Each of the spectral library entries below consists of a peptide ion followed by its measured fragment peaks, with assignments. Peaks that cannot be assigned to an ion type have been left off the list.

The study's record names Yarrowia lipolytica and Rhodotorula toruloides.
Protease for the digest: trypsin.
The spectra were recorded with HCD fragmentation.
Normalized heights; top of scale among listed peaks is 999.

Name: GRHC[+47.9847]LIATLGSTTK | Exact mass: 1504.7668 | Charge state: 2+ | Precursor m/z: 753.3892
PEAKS
• 110.071 [18] [imm H]
• 129.101 [35] [y1-H2O]
• 147.112 [48] [y1]
• 197.102 [108] [b2-NH3]
• 214.129 [190] [b2]
• 248.159 [69] [y2]
• 349.208 [79] [y3]
• 351.187 [242] [b3]
• 436.240 [71] [y4]
• 493.261 [316] [y5]
• 502.182 [425] [b4]
• 587.271 [302] [a5]
• 606.345 [190] [y6]
• 615.266 [808] [b5]
• 689.385 [38] [y7-H2O]
• 700.353 [62] [a6]
• 707.391 [297] [y7]
• 728.349 [324] [b6]
• 744.382 [111] [precursor-H2O 2+]
• 760.419 [73] [y8-H2O]
• 778.429 [916] [y8]
• 799.389 [133] [b7]
• 873.506 [56] [y9-H2O]
• 882.423 [58] [b8-H2O]
• 891.512 [999] [y9]
• 900.434 [54] [b8]
• 995.505 [65] [b9-H2O]
• 1004.595 [257] [y10]
• 1155.589 [75] [y11]
• 1292.648 [82] [y12]
ID confidence: good, 90%